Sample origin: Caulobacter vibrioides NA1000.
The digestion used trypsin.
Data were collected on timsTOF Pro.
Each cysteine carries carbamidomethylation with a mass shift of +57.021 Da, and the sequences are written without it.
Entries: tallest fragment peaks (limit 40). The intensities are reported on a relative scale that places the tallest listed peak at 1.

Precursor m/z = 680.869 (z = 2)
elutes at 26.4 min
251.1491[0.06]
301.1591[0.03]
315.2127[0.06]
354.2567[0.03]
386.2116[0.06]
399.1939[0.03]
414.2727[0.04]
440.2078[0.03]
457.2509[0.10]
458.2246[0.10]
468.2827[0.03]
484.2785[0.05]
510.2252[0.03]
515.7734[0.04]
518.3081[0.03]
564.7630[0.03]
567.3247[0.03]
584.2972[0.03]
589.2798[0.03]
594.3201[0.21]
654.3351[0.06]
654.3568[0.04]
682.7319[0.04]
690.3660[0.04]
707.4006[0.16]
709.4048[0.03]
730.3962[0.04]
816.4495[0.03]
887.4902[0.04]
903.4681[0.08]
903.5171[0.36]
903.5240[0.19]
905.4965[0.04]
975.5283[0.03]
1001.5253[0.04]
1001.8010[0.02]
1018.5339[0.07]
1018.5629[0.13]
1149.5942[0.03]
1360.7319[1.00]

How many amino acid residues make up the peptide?
It contains 13 residues.

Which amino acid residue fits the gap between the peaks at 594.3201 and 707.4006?
Delta = 113.0805; match: leucine or isoleucine (L/I) (residue mass 113.0841).

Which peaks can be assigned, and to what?
386.2116 is y3 +PNR; 457.2509 is y4 +A; 594.3201 is y5 +H; 707.4006 is y6 +I; 903.5171 is y8 +PV; 1018.5339 is y9 +D; 458.2246 is b5; 654.3351 is b7 +PV; 975.5283 is b10 +IHA; 690.3660 is y6-NH3; 1001.5253 is y9-NH3; 440.2078 is b5-H2O; 1360.7319 is precursor; 518.3081 is internal PVIHA

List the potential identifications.
1. SAALDPVIHAPNR (0.99)

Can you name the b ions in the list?
b5, b7 and b10.

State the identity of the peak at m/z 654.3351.
mz=654.3351; ion=b7; description=the first 7 residues (SAALDPV), charge 1+

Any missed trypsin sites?
None.

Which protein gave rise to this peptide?
MarR-family transcriptional regulator (CCNA_03498, A0A0H3CBR3), residues 2 to 14.